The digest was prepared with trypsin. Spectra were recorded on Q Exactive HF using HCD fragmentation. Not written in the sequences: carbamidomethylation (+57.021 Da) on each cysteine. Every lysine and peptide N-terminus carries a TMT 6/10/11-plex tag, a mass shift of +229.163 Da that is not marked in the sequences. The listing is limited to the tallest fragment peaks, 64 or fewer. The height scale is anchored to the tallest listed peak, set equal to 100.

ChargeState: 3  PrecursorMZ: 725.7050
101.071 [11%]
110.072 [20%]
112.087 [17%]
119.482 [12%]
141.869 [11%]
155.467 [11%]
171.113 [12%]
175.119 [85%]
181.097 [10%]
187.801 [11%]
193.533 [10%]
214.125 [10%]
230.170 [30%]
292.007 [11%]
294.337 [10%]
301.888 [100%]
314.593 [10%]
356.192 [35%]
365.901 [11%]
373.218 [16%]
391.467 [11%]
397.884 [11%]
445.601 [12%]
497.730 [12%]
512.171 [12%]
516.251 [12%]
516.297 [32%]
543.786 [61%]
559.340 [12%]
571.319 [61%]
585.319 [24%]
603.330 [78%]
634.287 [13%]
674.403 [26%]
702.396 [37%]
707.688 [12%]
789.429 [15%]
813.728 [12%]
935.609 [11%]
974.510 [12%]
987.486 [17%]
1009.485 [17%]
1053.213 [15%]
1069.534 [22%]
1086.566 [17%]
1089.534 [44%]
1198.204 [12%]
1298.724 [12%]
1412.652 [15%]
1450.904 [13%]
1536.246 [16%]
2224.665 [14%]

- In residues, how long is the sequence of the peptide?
  It has 19 residues.

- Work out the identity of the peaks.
  - 175.119: y1
- 373.218: y3
- 571.319: y5
- 1086.566: y10
- 543.786: y10^2+
- 516.297: b3
- 603.330: b4
- 702.396: b5
- 789.429: b6
- 974.510: b8
- 1089.534: b9
- 356.192: y3-17
- 1069.534: y10-17
- 585.319: b4-18
- 674.403: a5
- 101.071: imm. Q
- 112.087: imm. R-17
- 230.170: whole tag

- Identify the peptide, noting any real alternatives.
  GTQSVSGQDGSSQRPTPTR (0.99)

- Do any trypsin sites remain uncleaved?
  No.